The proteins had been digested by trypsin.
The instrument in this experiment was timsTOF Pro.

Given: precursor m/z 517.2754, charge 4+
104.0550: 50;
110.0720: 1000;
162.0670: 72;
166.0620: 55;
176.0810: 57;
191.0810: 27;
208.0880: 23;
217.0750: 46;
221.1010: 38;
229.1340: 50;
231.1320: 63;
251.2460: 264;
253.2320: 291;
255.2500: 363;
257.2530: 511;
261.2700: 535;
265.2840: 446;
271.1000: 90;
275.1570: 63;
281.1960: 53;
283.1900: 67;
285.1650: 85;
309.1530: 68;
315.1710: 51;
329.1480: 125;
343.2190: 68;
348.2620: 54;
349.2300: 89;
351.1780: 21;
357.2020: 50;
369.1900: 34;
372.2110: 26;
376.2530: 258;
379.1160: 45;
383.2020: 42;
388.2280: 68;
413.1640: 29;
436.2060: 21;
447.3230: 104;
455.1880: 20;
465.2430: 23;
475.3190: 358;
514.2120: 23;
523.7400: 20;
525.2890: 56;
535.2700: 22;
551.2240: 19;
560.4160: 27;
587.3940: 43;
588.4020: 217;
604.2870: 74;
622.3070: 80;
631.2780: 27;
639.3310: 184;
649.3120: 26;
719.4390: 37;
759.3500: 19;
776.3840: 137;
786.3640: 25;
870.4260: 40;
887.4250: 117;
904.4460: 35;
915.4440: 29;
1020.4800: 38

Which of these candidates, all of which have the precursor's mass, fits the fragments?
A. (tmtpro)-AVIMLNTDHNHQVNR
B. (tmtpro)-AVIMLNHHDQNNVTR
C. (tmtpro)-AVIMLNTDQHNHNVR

The answer is C.

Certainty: high, 99%
Peak identities: 388.2280 y3, 525.2890 y4, 639.3310 y5, 776.3840 y6, 904.4460 y7, 376.2530 b1, 475.3190 b2, 588.4020 b3, 719.4390 b4, 622.3070 y5-NH3, 759.3500 y6-NH3, 887.4250 y7-NH3, 348.2620 a1, 447.3230 a2, 560.4160 a3, 351.1780 internal HNV, 104.0550 immonium M, 110.0720 immonium H